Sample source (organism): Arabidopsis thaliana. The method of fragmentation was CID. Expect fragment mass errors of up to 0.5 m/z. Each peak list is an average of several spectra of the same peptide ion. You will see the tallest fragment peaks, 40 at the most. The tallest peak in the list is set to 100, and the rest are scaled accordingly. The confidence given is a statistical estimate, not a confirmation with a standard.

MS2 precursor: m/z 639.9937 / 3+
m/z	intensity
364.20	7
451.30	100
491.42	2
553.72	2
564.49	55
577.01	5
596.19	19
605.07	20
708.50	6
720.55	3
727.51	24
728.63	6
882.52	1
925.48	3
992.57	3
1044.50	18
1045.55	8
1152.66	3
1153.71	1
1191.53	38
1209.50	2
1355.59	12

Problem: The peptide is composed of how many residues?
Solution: Residue count: 9.

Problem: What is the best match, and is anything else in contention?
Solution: (itraq8)-WC(cam)DDYFYIK(itraq8)
Reliability: very high, 99%

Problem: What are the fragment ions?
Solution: 451.30 -> y1 +K(itraq8) | 564.49 -> y2 +I | 727.51 -> y3 +Y | 364.20 -> y3++ | 1152.66 -> y6 +DYF | 577.01 -> y6++ | 491.42 -> b1 +(itraq8)-W | 1044.50 -> b5 | 1191.53 -> b6 +F | 596.19 -> b6++ | 728.63 -> y3 iso1 | 1045.55 -> b5 iso1 | 1153.71 -> y6 iso1

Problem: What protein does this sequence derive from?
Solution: Coproporphyrinogen-III oxidase 1, chloroplastic (CPX1, Q9LR75), residues 252 to 260.